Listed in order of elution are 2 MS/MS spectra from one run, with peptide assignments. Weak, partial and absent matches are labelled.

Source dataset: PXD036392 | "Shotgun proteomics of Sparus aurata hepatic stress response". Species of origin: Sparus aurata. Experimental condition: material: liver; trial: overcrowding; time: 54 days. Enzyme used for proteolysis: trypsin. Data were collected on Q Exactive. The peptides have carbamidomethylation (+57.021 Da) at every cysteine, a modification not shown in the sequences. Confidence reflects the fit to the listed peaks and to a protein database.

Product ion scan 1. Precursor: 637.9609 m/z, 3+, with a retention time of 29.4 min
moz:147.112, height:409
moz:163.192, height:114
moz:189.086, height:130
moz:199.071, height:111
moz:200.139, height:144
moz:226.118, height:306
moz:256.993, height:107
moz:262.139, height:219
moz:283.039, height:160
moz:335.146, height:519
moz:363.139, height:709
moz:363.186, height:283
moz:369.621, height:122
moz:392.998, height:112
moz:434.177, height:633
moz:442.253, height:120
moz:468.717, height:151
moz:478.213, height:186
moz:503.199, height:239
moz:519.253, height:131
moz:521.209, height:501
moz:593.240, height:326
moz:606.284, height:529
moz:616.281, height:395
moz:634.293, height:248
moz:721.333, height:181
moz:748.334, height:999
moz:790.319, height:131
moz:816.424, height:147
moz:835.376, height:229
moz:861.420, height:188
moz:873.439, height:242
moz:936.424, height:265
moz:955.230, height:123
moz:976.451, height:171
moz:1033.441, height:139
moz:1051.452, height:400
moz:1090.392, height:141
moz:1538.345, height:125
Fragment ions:
m/z 147.112: y1 +K
m/z 262.139: y2 +D
m/z 363.186: y3 +T
m/z 478.213: y4 +D
m/z 593.240: y5 +D
m/z 721.333: y6 +K
m/z 835.376: y7 +N
m/z 936.424: y8 +T
m/z 468.717: y8 2+
m/z 1051.452: y9 +D
m/z 363.139: b4
m/z 434.177: b5 +A
m/z 521.209: b6 +S
m/z 634.293: b7 +I
m/z 748.334: b8 +N
m/z 861.420: b9 +I
m/z 976.451: b10 +D
m/z 1033.441: y9-H2O
m/z 503.199: b6-H2O
m/z 616.281: b7-H2O
m/z 335.146: a4
Best match: AN(-nh3)GHASINIDTNKDDTDK 70%

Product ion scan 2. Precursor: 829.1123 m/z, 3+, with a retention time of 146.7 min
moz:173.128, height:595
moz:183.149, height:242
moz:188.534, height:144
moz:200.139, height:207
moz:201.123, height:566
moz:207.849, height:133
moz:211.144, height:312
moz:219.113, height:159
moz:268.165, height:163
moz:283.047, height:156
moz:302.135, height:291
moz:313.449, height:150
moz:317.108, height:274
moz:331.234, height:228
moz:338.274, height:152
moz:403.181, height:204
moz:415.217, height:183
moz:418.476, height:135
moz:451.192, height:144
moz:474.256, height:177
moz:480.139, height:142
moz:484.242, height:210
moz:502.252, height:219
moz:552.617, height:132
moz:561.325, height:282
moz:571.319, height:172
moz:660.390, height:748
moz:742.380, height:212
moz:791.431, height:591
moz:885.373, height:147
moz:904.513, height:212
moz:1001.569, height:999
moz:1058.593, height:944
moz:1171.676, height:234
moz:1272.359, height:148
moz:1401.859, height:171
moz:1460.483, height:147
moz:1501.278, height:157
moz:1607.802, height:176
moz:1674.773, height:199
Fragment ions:
m/z 331.234: y3 +ALK
m/z 561.325: y5 +TE
m/z 660.390: y6 +V
m/z 791.431: y7 +M
m/z 904.513: y8 +L
m/z 1001.569: y9 +P
m/z 1058.593: y10 +G
m/z 1171.676: y11 +L
m/z 201.123: b2 +SI
m/z 403.181: b4 +SD
m/z 502.252: b5 +V
m/z 484.242: b5-H2O
m/z 173.128: a2
m/z 474.256: a5
m/z 183.149: int. PL-CO
m/z 211.144: int. PL
m/z 268.165: int. LGP
m/z 302.135: int. SDV
m/z 317.108: int. GGSD
m/z 415.217: int. ISDV
Best match: SISDVVNIGIGGSDLGPLMVTEALK 90%